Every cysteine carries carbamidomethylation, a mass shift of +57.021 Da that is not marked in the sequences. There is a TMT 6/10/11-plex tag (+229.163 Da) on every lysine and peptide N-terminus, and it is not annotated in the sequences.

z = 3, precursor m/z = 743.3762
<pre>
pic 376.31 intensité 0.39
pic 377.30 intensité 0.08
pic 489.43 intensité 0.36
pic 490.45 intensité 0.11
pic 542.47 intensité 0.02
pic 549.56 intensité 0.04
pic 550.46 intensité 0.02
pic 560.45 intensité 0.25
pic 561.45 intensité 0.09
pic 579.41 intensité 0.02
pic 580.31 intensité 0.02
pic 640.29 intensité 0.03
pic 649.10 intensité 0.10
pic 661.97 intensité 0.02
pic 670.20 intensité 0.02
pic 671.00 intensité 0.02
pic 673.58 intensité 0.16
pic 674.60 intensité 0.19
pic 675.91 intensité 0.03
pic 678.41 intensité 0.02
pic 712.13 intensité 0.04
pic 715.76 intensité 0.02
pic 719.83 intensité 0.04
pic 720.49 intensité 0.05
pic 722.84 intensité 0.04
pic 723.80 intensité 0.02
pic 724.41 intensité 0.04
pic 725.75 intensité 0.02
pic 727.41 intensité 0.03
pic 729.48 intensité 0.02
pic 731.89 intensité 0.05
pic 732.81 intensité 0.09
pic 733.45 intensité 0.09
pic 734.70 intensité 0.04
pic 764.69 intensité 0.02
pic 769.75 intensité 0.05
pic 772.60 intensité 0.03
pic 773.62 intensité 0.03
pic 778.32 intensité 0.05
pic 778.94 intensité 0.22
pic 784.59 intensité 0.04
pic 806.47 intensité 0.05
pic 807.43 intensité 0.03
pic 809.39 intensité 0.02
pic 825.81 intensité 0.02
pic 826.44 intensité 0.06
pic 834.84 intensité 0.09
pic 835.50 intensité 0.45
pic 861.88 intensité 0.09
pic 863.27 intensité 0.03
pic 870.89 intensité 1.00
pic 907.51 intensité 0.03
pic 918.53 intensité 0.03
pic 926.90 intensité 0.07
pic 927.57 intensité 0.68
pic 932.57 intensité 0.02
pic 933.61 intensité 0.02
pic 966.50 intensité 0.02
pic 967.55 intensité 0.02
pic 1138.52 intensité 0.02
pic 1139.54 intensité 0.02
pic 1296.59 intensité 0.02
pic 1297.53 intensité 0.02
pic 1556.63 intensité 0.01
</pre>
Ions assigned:
376.31,y1
489.43,y2
560.45,y3
673.58,y4
772.60,y5
932.57,y6
712.13,y11++
678.41,b4
806.47,b5
966.50,b6
1138.52,b8
1296.59,b10
649.10,b10++
834.84,b13++
926.90,b15++
719.83,b11-H2O++
377.30,y1 isotope
490.45,y2 isotope
561.45,y3 isotope
807.43,b5 isotope
Likeliest peptide: GDEFQCGDGTCVLAIK
Reliability: 99%
Elemental formula: C89[13C]8H156N22[15N]2O31S2
Theoretical neutral mass: 2227.1019 Da
Mass error: +2.2 ppm
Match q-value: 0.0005
Species: Homo sapiens

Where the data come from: Sample organism: Homo sapiens. Sample details: run type: fraction series; strain: Jurkat; material: cells; health: T-cell acute lymphoblastic leukemia cell line; time: 4 hours; tmt channels: vehicle (DMSO) x3, ALV1 1 µM, ALV2 1 µM; fraction: 11. The proteins underwent trypsin digestion. Instrument: Orbitrap Fusion Lumos; fragmentation: CID. Fragment masses are of low resolution, good to about 0.5 m/z.